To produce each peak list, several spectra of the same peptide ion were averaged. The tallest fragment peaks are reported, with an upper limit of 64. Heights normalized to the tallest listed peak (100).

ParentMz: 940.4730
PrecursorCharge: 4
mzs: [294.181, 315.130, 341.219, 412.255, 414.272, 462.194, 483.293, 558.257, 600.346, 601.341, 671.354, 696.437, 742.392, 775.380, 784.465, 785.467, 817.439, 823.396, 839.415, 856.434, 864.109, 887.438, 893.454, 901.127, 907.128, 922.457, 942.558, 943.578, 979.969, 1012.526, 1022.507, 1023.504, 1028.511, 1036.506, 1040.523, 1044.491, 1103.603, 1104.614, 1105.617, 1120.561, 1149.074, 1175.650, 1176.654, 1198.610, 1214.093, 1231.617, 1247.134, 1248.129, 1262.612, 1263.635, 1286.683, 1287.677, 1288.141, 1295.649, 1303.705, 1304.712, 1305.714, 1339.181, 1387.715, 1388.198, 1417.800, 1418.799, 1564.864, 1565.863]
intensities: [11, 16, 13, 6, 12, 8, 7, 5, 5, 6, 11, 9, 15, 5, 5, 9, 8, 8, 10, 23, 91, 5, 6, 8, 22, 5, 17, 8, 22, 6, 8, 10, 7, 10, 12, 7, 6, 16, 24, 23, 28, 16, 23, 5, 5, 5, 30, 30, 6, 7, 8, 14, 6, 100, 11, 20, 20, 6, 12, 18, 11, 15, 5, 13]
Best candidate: KLQVAAGMAN(+0.98)PSPPVGPALGQQGVNIM(+15.99)EFC(+57.02)KAFN(+0.98)AK - 85%
Cleavages seen: 13 of 35
Organism: Escherichia coli
Peak assignments: 294.181 (int(PPV)), 341.219 (int(LQV)), 412.255 (int(LQVA)), 558.257 (y9^2), 823.396 (y14^2), 839.415 (y7), 864.109 (y24^3), 887.438 (y15^2), 979.969 (y17^2), 1036.506 (y18^2), 1120.561 (y20^2), 1149.074 (y21^2), 1198.610 (y22^2), 1247.134 (y23^2), 1286.683 (y24-18^2), 1295.649 (y24^2), 1339.181 (y25^2), 1387.715 (y26^2), 1388.198 (y26^2+i)

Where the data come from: Taxon: Escherichia coli. Method used for fragmentation: HCD.